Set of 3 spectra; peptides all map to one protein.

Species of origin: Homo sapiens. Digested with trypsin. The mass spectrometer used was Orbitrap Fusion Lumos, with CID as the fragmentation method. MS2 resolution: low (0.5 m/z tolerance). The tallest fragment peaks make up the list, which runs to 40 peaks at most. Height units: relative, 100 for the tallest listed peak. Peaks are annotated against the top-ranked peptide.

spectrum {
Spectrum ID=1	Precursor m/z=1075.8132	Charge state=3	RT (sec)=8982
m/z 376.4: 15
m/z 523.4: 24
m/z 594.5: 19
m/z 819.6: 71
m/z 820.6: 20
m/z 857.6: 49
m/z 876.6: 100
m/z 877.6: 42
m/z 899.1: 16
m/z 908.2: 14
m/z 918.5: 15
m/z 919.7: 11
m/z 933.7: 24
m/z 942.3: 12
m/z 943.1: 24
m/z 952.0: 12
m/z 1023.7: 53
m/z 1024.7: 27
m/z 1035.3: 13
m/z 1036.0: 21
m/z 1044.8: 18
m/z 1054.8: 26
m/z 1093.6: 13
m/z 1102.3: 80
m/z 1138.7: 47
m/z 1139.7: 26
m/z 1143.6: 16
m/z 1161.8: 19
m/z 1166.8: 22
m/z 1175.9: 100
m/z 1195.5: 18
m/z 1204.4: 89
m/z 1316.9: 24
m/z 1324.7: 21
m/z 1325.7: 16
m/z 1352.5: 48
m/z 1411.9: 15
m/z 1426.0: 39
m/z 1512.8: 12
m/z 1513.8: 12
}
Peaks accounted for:
  376.4 y1 +K(+229.16)
  523.4 y2 +F
  594.5 y3 +A
  819.6 y5 +PQ
  876.6 y6 +G
  1023.7 y7 +F
  1138.7 y8 +D
  1324.7 y9 +W
  1411.9 y10 +S
  1512.8 y11 +T
  918.5 b5
  857.6 b12^2
  908.2 b13^2 +T
  1044.8 b15^2 +SW
  1102.3 b16^2 +D
  1175.9 b17^2 +F
  1204.4 b18^2 +G
  1316.9 b20^2 +PQ
  1352.5 b21^2 +A
  1426.0 b22^2 +F
  899.1 b13-H2O^2
  1166.8 b17-H2O^2
  820.6 y5+i
  877.6 y6+i
  919.7 b5+i
  1024.7 y7+i
  1139.7 y8+i
  1325.7 y9+i
  1513.8 y11+i
Proposed sequence: (+229.16)-LDHC(+57.02)YSM(+15.99)DDSEDTSWDFGPQAFK(+229.16)
Posterior probability: 99%
Alternatives: none

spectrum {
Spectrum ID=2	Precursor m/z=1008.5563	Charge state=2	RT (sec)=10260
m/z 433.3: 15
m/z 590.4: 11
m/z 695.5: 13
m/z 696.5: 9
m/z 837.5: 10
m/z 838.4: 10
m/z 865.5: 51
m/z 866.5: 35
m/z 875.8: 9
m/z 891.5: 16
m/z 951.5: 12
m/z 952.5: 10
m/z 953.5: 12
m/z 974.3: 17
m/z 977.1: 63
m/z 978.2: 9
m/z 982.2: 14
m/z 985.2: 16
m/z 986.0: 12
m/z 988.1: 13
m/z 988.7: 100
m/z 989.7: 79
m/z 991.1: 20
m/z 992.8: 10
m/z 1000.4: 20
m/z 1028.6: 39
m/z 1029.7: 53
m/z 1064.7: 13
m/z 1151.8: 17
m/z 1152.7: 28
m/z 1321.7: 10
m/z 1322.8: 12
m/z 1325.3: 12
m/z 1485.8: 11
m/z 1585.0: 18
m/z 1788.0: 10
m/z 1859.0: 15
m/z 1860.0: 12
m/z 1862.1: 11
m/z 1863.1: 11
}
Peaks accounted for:
  433.3 y2 +GK(+229.16)
  695.5 y4 +YV
  891.5 y6 +PV
  988.7 y7 +P
  1151.8 y8 +Y
  590.4 b3 +(+229.16)-SLC(+57.02)
  865.5 b5 +FQ
  1028.6 b6 +Y
  1321.7 b9 +PPV
  837.5 a5
  866.5 b5+i
  989.7 y7+i
Proposed sequence: (+229.16)-SLC(+57.02)FQYPPVYVGK(+229.16)
Posterior probability: 99%
Alternatives: none

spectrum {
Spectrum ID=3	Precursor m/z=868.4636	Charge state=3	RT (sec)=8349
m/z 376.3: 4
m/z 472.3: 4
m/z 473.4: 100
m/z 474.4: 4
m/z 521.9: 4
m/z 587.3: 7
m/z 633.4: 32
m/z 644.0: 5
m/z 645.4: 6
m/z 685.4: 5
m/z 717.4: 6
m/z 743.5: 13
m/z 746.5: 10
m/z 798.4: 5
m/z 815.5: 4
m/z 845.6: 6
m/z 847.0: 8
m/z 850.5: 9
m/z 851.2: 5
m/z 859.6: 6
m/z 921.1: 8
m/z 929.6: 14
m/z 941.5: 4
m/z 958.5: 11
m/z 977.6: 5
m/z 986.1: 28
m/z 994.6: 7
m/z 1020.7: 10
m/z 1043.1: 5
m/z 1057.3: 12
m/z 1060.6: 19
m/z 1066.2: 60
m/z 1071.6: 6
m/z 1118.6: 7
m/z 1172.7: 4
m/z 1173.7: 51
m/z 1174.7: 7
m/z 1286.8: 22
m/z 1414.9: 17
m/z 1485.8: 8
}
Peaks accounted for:
  376.3 y1 +K(+229.16)
  473.4 y2 +P
  633.4 y3 +C(+57.02)
  746.5 y4 +L
  1118.6 y7 +NEE
  645.4 b4
  1060.6 b8
  1173.7 b9 +I
  587.3 b9^2
  1286.8 b10 +L
  644.0 b10^2
  1414.9 b11 +Q
  1485.8 b12 +A
  743.5 b12^2
  986.1 b16^2
  1066.2 b17^2 +C(+57.02)
  1172.7 y8-NH3
  1057.3 b17-H2O^2
  929.6 b15^2 or b7-H2O
  474.4 y2+i
  1174.7 b9+i
Proposed sequence: (+229.16)-ANTESQSLILQANEELC(+57.02)PK(+229.16)
Posterior probability: 99%
Alternatives: none

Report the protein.
Bifunctional 3'-5' exonuclease/ATP-dependent helicase WRN (WRN, Q14191).

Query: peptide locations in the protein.
SLCFQYPPVYVGK (578-590), LDHCYSMDDSEDTSWDFGPQAFK (943-965), ANTESQSLILQANEELCPK (1054-1072).

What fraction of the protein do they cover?
covered=55; length=1432 residues; coverage=4%